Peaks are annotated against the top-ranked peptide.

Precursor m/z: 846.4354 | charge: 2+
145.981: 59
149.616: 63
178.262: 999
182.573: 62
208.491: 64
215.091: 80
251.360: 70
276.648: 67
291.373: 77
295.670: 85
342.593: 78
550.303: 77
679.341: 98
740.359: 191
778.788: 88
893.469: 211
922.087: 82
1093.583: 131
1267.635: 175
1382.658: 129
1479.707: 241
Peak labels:
550.303 y4
679.341 y5 +E
893.469 y7 +TL
1093.583 y9 +SL
1267.635 y10 +C[Propionamide]
1382.658 y11 +D
1479.707 y12 +P
740.359 y12++
Possible peptides: {"VIPDC[Propionamide]SLTLEDFLR": "probable, 90%"}
Modifications: propionamide on C5 | Cleavages seen: 7 of 13 | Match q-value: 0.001 | Protein match: PHD finger protein 24 (PHF24, A0A096P197) | Residues: 266-279 | Order taken from the database: V1-I2, S6-L7, T8-L9, D11-R14

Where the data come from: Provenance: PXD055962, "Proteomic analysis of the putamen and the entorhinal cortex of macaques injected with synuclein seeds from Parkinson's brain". Sample conditions: organism: Papio (baboon). Proteins were proteolysed with trypsin. The instrument in this experiment was Orbitrap Fusion Lumos; ions were fragmented by HCD.